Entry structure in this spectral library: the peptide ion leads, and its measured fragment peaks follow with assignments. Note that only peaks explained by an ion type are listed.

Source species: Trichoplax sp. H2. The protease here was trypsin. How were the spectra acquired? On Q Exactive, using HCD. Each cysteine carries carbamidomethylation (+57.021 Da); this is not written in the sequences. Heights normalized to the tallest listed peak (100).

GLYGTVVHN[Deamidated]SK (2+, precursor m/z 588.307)
84.081 17 K-17 immonium
86.097 37 L/I immonium
110.072 21 H immonium
129.102 33 y1-18
130.086 10 y1-17
136.076 100 Y immonium
143.118 47 a2
147.113 15 y1
159.076 3 internal GT
171.113 12 b2
221.091 3 internal YG
234.145 19 y2
253.092 8 internal HN[Deamidated]
304.126 2 internal YGT-18
322.139 2 internal YGT
334.174 2 b3
349.171 4 y3
352.163 3 internal VHN[Deamidated]
384.205 2 y7-18^2+
393.212 2 y7^2+
486.229 16 y4
494.250 4 y9-18^2+
503.250 4 y9^2+
585.297 13 y5
684.363 6 y6
785.401 6 y7
824.420 2 y8-18
842.437 28 y8
1005.485 7 y9
Conf.: 99%

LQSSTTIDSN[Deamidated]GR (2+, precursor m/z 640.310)
101.071 4 Q immonium
175.119 5 y1
198.087 3 internal QS-18
214.155 6 a2
216.099 10 internal QS
225.123 50 b2-17
232.140 100 y2
242.149 98 b2
311.171 6 b3-18
329.181 16 b3
347.167 3 y3
434.199 44 y4
549.227 25 y5
574.759 4 y11-18^2+
662.308 13 y6
763.362 20 y7
864.404 22 y8
951.429 24 y9
1038.466 79 y10
Conf.: 99%

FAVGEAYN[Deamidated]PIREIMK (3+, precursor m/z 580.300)
120.080 100 F immonium
129.102 43 y1-18
130.086 21 y1-17
136.075 26 Y immonium
143.117 7 internal AV-28
147.112 27 y1
157.096 3 internal VG
159.077 3 internal GE-28
171.112 7 internal AV
187.070 10 internal GE
191.117 41 a2
201.086 3 internal EA
213.086 3 internal N[Deamidated]P
219.112 35 b2
228.133 6 internal AVG
240.096 5 internal GEA-18
258.107 9 internal GEA
278.151 7 y2
286.138 6 internal VGE
443.761 10 y7^2+
618.322 7 y10^2+
682.843 6 y11^2+
711.354 18 y12^2+
740.403 3 internal PIREIM
760.887 9 y13^2+
761.389 9 y13^2+ iso1
796.407 3 y14^2+
886.509 22 y7
1001.538 3 y8
Conf.: 99%

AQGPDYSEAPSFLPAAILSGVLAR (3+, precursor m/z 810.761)
167.081 6 internal PS-18
169.096 37 internal AP
173.127 5 internal LS-28
175.119 24 y1
185.091 4 internal PS
199.180 22 internal IL-28
201.123 22 internal LS
227.175 19 internal IL
240.133 55 internal PAA
246.155 12 y2
332.158 5 internal PSF
353.217 19 internal LPAA
359.240 7 y3
458.305 6 y4
466.300 5 internal PAAIL
515.328 56 y5
534.332 23 y11^2+
602.359 66 y6
715.443 50 y7
828.520 30 y8
848.339 6 b8
899.566 20 y9
919.365 25 b9
970.612 5 y10
1067.652 100 y11
1085.446 12 b11-18
1232.509 5 b12-18
1250.534 18 b12
1346.592 5 b13-17
1363.613 30 b13
Conf.: 99%

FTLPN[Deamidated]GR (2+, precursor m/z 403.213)
70.066 8 P immonium
86.097 100 L/I immonium
120.081 62 F immonium
175.118 6 y1
221.127 22 a2
222.613 21 y4^2+
231.112 42 b2-18
232.139 41 y2
249.123 18 b2
279.156 2 y5^2+
330.139 3 y3-17
344.195 5 b3-18
347.166 22 y3
426.206 3 y4-18
444.219 57 y4
557.302 2 y5
Conf.: 99%